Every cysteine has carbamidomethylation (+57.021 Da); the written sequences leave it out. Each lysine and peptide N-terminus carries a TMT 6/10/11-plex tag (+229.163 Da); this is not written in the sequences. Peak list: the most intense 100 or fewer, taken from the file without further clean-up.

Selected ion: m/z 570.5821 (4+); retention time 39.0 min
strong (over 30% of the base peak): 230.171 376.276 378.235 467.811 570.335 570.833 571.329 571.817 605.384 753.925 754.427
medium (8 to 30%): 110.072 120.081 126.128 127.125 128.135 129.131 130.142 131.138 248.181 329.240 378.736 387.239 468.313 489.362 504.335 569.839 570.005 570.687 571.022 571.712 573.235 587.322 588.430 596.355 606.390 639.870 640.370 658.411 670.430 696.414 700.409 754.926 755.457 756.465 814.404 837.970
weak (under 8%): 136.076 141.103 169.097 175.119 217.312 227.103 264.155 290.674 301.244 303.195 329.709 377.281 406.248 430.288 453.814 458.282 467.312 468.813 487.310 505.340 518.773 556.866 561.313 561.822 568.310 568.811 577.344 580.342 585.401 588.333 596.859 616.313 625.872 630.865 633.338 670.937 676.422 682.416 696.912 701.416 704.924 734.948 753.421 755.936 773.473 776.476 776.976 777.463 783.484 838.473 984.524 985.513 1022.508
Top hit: TVFKPCSLDPATQK [99%]
Elemental formula: C94[13C]12H174N21[15N]3O28S
Error: +1.3 ppm
Protein: Poly [ADP-ribose] polymerase (Parp3, A0A8I5ZLL0)
Organism: Rattus norvegicus
Order not fixed by the main ion series: T1-V2, F3-K4, P5-C6
Fragment matches:
imm. F 120.081
tag reporter 126.128
tag reporter 127.125
tag reporter 128.135
tag reporter 129.131
tag reporter 130.142
tag reporter 131.138
int(PA-28) 141.103
int(PA) 169.097
whole tag 230.171
y3(2+) 303.195
y4-18(2+) 329.709
y1 376.276
y1 M+1 377.281
y5-18(2+) 378.235
y5-18(2+) M+1 378.736
y5(2+) 387.239
b2 430.288
b4(2+) 467.811
b4(2+) M+1 468.313
b4(2+) M+2 468.813
y2-17 487.310
y2 504.335
y2 M+1 505.340
int(PCSLD) 573.235
b6(2+) 596.355
b6(2+) M+1 596.859
y3 605.384
y3 M+1 606.390
y9-17(2+) 616.313
b7-18(2+) 630.865
b7(2+) 639.870
b7(2+) M+1 640.370
y4-18 658.411
y4 676.422
b8(2+) 696.414
b8(2+) M+1 696.912
b9(2+) 753.925
b9(2+) M+1 754.427
b9(2+) M+2 754.926
y5-18 755.457
y5-18 M+1 756.465
y5 773.473
b11(2+) 837.970
b11(2+) M+1 838.473

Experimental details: The analysed material came from Rattus norvegicus. Experimental condition: material: adenohypophysis; multiplexed conditions: negative control and GnRH (gonadorelin) treated. Enzyme: trypsin. Mass spectrometer: Q Exactive HF. Fragmentation method: HCD.